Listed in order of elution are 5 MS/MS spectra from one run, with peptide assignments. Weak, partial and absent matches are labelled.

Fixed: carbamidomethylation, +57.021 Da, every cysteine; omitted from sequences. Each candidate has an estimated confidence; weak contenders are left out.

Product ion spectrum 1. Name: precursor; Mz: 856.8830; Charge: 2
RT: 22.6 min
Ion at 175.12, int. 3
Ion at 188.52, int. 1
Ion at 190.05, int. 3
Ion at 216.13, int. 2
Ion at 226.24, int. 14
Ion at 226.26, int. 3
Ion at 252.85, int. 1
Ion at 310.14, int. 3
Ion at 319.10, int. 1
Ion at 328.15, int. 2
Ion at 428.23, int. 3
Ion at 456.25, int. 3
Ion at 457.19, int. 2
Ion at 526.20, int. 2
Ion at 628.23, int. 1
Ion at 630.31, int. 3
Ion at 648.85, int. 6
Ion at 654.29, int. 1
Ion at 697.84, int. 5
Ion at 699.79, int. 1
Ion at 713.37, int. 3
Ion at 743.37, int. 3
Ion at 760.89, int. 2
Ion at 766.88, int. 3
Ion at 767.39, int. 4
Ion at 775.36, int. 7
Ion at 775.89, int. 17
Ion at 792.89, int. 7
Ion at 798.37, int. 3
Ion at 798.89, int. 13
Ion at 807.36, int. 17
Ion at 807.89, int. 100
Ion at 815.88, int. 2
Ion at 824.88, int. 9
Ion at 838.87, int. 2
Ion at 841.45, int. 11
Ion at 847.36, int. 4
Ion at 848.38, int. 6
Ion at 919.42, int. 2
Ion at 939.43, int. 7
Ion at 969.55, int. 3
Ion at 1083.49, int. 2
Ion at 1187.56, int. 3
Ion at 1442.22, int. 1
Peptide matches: {"[+42.0106]-M[+15.9949]EPTEKPSTKPSS[+79.9663]R": 0.50, "[+42.0106]-M[+15.9949]EPTEKPSTKPS[+79.9663]SR": 0.45}
Peak identities for the leading candidate: [(175.12, "y1"), (190.05, "b1"), (310.14, "internal-EPT-H2O"), (319.10, "b2"), (328.15, "internal-EPT"), (428.23, "y4-H3PO4"), (456.25, "internal-PTEK"), (457.19, "internal-EPTE"), (526.20, "y4"), (628.23, "b5-H2O"), (648.85, "y12-H3PO4^2"), (654.29, "y5"), (697.84, "y12^2"), (713.37, "y13-H3PO4^2"), (807.89, "prec-H3PO4^2"), (824.88, "prec-CH4SO^2"), (841.45, "y8-H3PO4"), (939.43, "y8"), (969.55, "y9-H3PO4"), (1187.56, "b10")]

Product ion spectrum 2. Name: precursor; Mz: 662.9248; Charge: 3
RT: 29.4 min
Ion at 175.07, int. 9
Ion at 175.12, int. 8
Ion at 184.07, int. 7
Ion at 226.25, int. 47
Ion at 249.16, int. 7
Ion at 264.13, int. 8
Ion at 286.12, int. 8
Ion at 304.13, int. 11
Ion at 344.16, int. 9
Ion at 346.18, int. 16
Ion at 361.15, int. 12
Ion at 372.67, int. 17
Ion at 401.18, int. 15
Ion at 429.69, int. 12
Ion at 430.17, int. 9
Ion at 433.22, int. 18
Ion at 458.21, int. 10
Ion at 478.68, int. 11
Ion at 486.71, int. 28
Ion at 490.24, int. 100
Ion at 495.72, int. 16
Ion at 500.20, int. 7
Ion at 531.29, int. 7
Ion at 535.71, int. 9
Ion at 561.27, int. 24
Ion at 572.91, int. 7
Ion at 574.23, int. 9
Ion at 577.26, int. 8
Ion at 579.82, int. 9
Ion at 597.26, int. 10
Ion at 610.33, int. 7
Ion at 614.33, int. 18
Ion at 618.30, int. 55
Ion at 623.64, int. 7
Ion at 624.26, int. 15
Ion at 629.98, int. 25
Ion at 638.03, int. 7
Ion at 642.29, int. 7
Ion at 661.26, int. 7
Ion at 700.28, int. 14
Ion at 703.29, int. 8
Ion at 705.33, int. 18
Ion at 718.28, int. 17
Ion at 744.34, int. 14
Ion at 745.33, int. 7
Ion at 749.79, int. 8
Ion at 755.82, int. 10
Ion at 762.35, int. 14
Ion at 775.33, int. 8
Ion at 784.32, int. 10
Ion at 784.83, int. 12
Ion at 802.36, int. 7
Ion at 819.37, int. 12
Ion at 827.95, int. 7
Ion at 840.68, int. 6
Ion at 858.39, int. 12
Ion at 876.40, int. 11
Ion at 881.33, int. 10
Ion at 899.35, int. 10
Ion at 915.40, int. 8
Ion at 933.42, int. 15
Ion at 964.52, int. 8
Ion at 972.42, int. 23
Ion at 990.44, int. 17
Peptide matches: {"SSFGSS[+79.9663]GSGYGGGGGSGAGSGNR": 0.40, "SSFGSSGS[+79.9663]GYGGGGGSGAGSGNR": 0.25, "SSFGS[+79.9663]SGSGYGGGGGSGAGSGNR": 0.25}
Peak identities for the leading candidate: [(175.07, "b2"), (175.12, "y1"), (304.13, "b3-H2O"), (344.16, "y8-H2O^2"), (346.18, "y3"), (361.15, "b4-H2O"), (372.67, "y9-H2O^2"), (401.18, "y10-H2O^2"), (429.69, "y11-H2O^2"), (433.22, "y4"), (458.21, "y12-H2O^2"), (486.71, "y13-H2O^2"), (490.24, "y5"), (495.72, "y13^2"), (561.27, "y6"), (577.26, "y14^2"), (618.30, "y7"), (705.33, "y8"), (744.34, "y9-H2O"), (745.33, "y9-NH3"), (755.82, "y19-H3PO4^2"), (762.35, "y9"), (784.32, "y20-H3PO4^2"), (784.83, "y20-H3PO4^2 13C"), (819.37, "y10"), (858.39, "y11-H2O"), (876.40, "y11"), (899.35, "b10-H3PO4"), (915.40, "y12-H2O"), (933.42, "y12"), (972.42, "y13-H2O"), (990.44, "y13")]

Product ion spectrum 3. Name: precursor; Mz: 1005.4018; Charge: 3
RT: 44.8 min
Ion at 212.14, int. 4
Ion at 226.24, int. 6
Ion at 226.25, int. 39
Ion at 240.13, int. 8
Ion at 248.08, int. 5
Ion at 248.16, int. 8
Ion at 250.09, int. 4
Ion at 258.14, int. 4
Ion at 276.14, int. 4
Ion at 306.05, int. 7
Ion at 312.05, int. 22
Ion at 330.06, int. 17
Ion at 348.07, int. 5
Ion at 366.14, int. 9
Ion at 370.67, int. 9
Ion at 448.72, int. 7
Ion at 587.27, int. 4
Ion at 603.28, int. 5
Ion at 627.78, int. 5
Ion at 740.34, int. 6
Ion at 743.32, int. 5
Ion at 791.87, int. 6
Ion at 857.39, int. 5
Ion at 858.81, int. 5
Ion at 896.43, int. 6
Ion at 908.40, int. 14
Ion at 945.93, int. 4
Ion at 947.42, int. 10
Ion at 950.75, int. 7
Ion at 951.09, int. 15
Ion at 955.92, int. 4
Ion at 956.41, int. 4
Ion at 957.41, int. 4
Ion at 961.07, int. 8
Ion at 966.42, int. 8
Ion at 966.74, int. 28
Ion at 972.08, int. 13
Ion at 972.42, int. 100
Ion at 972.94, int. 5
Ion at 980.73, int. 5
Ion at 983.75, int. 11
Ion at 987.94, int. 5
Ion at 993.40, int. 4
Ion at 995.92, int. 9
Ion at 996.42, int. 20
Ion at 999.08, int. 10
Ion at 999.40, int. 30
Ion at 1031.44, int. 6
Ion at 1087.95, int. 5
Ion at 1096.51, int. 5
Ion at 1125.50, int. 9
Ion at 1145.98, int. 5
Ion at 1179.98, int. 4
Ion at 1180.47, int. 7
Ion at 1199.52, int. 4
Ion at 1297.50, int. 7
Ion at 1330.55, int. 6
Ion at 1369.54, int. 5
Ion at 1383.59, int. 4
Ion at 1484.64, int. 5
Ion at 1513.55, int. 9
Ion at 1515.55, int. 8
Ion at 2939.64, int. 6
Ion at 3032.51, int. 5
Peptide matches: {"EKNSVS[+79.9663]DDDEPSFTEEGGDGVHNEANR": 0.70, "EKNS[+79.9663]VSDDDEPSFTEEGGDGVHNEANR": 0.15}
Peak identities for the leading candidate: [(240.13, "b2-H2O"), (258.14, "b2"), (370.67, "y6^2"), (448.72, "y8^2"), (603.28, "y5"), (627.78, "y12^2"), (740.34, "y6"), (896.43, "y8"), (908.40, "y17^2"), (999.40, "prec-H2O^3"), (1087.95, "y20^2"), (1125.50, "y11"), (1179.98, "y22-H3PO4^2"), (1383.59, "y13"), (1484.64, "y14"), (1513.55, "b13-NH3")]

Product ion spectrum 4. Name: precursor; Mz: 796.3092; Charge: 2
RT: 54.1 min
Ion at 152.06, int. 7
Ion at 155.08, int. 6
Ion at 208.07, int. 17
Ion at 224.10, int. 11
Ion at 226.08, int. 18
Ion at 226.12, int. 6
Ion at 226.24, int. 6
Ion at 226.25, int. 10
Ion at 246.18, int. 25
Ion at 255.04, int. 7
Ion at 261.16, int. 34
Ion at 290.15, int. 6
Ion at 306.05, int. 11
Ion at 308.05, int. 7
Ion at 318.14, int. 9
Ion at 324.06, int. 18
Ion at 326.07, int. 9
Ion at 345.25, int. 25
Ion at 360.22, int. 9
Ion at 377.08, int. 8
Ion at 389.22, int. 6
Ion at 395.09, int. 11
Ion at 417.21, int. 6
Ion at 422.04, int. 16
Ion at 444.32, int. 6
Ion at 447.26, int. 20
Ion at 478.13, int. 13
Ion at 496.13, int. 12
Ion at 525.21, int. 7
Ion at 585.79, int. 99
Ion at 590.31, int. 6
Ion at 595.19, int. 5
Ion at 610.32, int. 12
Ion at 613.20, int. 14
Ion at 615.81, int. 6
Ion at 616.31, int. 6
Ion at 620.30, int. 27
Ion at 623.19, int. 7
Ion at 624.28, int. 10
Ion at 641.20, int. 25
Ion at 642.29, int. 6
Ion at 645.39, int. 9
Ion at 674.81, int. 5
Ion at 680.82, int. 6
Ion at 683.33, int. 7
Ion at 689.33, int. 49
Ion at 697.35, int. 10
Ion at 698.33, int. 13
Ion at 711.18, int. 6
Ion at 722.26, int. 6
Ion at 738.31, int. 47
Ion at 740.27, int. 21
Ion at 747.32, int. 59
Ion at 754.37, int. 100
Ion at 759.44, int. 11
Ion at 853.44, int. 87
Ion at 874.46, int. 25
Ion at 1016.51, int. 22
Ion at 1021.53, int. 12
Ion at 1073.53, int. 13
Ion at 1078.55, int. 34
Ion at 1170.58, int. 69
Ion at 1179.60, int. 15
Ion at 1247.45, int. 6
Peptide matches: {"S[+79.9663]SS[+79.9663]PGYVGSYSVNK": 0.80, "SS[+79.9663]S[+79.9663]PGYVGSYSVNK": 0.20}
Peak identities for the leading candidate: [(155.08, "internal-PG"), (255.04, "b2"), (261.16, "y2"), (318.14, "internal-PGY"), (324.06, "b3-H3PO4"), (360.22, "y3"), (417.21, "internal-PGYV"), (422.04, "b3"), (447.26, "y4"), (478.13, "b5-H3PO4"), (585.79, "y11^2"), (610.32, "y5"), (620.30, "y12-H3PO4^2"), (641.20, "b6-H3PO4"), (697.35, "y6"), (740.27, "b7-H3PO4"), (747.32, "prec-H3PO4^2"), (754.37, "y7"), (853.44, "y8"), (1016.51, "y9"), (1073.53, "y10"), (1170.58, "y11")]

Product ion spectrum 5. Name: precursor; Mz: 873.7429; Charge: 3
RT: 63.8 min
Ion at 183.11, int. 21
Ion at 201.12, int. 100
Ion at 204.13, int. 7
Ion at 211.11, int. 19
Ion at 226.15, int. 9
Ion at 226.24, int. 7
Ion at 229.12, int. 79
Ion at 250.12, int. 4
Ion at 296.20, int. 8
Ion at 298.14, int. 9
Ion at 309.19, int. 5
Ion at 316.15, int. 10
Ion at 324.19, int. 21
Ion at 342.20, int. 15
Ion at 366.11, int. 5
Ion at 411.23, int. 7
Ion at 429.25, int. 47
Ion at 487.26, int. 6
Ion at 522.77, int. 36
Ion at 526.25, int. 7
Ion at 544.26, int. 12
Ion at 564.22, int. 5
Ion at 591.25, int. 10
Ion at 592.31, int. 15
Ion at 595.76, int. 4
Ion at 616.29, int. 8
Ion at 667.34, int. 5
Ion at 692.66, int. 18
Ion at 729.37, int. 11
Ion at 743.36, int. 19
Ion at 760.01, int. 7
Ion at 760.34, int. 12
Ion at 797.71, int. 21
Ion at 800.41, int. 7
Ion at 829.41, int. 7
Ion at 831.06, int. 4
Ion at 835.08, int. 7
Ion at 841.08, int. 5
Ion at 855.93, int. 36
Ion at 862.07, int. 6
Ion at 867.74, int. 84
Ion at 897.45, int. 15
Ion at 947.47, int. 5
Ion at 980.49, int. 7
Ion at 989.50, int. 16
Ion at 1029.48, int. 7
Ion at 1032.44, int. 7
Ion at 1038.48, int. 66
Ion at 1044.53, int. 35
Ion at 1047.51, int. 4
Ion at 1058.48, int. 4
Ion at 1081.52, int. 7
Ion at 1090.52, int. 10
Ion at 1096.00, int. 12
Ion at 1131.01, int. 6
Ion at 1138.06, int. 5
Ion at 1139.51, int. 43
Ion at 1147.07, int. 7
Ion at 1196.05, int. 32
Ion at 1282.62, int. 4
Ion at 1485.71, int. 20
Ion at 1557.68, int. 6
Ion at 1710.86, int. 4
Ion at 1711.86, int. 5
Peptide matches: {"EVISDPST[+79.9663]PKPNTEPFAHYPQGK": 0.98}
PTMs: phosphorylation on T8 | Elemental formula: C114H172N29O40P | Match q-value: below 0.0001 | Species: Arabidopsis thaliana | Order taken from the database: E1-V2, S4-D5, P6-T8, P9-K10, N12-E14, P20-Q21, G22-K23
Peak identities: [(201.12, "a2"), (204.13, "y2"), (211.11, "b2-H2O"), (226.15, "internal-PK"), (229.12, "b2"), (298.14, "internal-ISD-H2O"), (316.15, "internal-ISD"), (324.19, "b3-H2O"), (342.20, "b3"), (366.11, "internal-PST[+79.9663]"), (411.23, "b4-H2O"), (429.25, "y4"), (522.77, "y9^2"), (526.25, "b5-H2O"), (544.26, "b5"), (591.25, "internal-PST[+79.9663]PK"), (592.31, "y5"), (616.29, "b11^2"), (667.34, "internal-PKPNTE"), (729.37, "y6"), (743.36, "y13^2"), (760.01, "y20^3"), (760.34, "y20^3 13C"), (797.71, "y21^3"), (800.41, "y7"), (841.08, "prec-H3PO4^3"), (855.93, "y15^2"), (867.74, "prec-H2O^3"), (897.45, "y16-H3PO4^2"), (947.47, "y8"), (989.50, "y18-H3PO4^2"), (1029.48, "y18-H2O^2"), (1038.48, "y18^2"), (1044.53, "y9"), (1090.52, "y20-H3PO4^2"), (1096.00, "b19^2"), (1131.01, "y20-NH3^2"), (1139.51, "y20^2"), (1147.07, "y21-H3PO4^2"), (1196.05, "y21^2"), (1485.71, "y13"), (1557.68, "b14-H2O"), (1710.86, "y15"), (1711.86, "y15 13C")]

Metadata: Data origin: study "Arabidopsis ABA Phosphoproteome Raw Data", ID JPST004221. Origin (species): Arabidopsis thaliana. The peptides result from digestion with trypsin. Fragmentation: HCD; instrument: Q Exactive.